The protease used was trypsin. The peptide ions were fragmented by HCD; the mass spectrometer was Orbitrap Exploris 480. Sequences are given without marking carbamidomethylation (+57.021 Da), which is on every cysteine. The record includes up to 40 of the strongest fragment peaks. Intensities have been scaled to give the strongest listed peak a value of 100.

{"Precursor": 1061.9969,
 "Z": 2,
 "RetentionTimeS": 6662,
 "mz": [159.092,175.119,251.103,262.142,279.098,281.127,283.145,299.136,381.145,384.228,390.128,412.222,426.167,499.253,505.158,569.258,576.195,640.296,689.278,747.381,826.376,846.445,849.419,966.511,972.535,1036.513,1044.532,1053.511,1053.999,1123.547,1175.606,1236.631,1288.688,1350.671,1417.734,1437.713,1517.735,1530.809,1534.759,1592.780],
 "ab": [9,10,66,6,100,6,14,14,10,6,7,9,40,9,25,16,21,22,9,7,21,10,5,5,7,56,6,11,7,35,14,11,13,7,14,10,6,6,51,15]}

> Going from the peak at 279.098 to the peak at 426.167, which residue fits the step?
The gap equals 147.069 and corresponds to phenylalanine (F), which has a residue mass of 147.068.

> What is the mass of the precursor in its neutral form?
2121.979 Da, found by subtracting 1.00728 from the m/z and multiplying the difference by 2.

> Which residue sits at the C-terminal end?
Residue: lysine (K).

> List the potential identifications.
DYFYPSNLSPLWAGSYDK [0.99]

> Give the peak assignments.
262.14 is y2; 569.26 is y5; 640.30 is y6; 826.38 is y7; 1036.51 is y9; 1123.55 is y10; 1236.63 is y11; 1350.67 is y12; 1437.71 is y13; 1534.76 is y14; 849.42 is y15++; 279.10 is b2; 426.17 is b3; 1517.74 is y14-NH3; 251.10 is a2; 281.13 is internal PSN-H2O; 299.14 is internal PSN; 412.22 is internal PSNL; 499.25 is internal PSNLS; 159.09 is immonium W

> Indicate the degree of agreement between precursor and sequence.
Against the calculated m/z of 1061.9915, the error is +5.1 ppm.

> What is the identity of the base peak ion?
That's b2 at m/z 279.098, in other words the first 2 residues (DY), charge 1+.

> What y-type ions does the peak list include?
y2, y5, y6, y7, y9, y10, y11, y12, y13, y14 and y15.

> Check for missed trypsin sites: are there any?
Zero.